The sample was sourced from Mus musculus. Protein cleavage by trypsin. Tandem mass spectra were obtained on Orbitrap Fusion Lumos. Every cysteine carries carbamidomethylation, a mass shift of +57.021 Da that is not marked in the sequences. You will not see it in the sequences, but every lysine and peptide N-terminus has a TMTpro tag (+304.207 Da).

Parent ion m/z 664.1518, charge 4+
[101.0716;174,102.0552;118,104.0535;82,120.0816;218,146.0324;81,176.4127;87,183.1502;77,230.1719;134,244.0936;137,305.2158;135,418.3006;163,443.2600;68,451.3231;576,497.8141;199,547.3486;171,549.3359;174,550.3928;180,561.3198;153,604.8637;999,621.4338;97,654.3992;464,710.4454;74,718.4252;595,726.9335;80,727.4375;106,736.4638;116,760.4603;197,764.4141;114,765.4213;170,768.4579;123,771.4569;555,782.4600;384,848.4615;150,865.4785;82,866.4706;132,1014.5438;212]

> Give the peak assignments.
y1 at 451.3231 | y2 at 550.3928 | y3 at 621.4338 | y4 at 736.4638 | b3^2 at 497.8141 | b4^2 at 547.3486 | b5^2 at 604.8637 | b6^2 at 654.3992 | b7^2 at 718.4252 | b8^2 at 782.4600 | internal-QD at 244.0936 | imm(Q) at 101.0716 | imm(E) at 102.0552 | whole tag at 305.2158

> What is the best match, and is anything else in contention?
1. KQEVDVQQLIQDAVK (prob. 99%)

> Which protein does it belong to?
Gasdermin-E (Gsdme, Q9Z2D3), residues 120 to 134.